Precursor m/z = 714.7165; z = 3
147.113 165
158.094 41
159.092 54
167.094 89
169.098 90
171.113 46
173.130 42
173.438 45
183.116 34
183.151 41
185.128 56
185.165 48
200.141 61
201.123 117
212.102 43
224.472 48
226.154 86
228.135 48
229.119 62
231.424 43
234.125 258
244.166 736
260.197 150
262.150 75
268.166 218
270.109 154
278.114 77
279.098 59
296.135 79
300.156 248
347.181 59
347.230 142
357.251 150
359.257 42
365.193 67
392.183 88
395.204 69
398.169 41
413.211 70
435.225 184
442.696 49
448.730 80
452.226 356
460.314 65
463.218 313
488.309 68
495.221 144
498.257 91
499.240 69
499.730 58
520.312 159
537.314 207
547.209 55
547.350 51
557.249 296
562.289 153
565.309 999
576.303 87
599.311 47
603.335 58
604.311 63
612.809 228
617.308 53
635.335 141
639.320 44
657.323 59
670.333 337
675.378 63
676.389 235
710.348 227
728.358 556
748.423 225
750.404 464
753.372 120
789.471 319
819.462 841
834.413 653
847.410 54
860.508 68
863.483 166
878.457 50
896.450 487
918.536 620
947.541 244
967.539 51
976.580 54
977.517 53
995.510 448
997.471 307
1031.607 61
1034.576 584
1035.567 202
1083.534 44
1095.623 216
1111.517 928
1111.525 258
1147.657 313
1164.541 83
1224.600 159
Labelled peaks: y1 +K = 147.113, y2 +P = 244.166, y3 +L = 357.251, y4 +Y = 520.312, y5 +D = 635.335, y6 +L = 748.423, y7 +A = 819.462, y8 +V = 918.536, y9 +L = 1031.607, b2 +SL = 201.123, b3 +H(+57.02) = 395.204, b4 +G = 452.226, b5 +L = 565.309, b8 +PGD = 834.413, b9 +Y = 997.471, b9²⁺ = 499.240, b10 +N = 1111.517, b11 +L = 1224.600, b11²⁺ = 612.809, y2-H2O = 226.154, b2-H2O = 183.116, a2 = 173.130, a5 = 537.314, internal-GLP = 268.166, internal-PGD = 270.109, internal-ALD = 300.156, internal-LH(+57.02)G = 365.193, internal-LDY = 392.183, internal-ALDY = 463.218
First choice: SLH(+57.02)GLPGDYNLVALDYLPK - favoured, 70%; or (+57.02)-SLHGLPGDYNLVALDYLPK - outside chance, 20%
The site of the modification is ambiguous.
Measured neutral mass: 2141.128 Da

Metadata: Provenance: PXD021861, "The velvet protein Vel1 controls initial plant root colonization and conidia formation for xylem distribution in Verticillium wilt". Taxon: Verticillium dahliae JR2. Recorded for this sample: strain: JR2; material: mycelium; medium: potato dextrose medium; time: 72 h growth; extract: GFP-Trap affinity pull-down. The proteins had been digested by trypsin. Acquisition instrument: Q Exactive HF. Charge deconvolution was applied to those fragments whose charge was readable.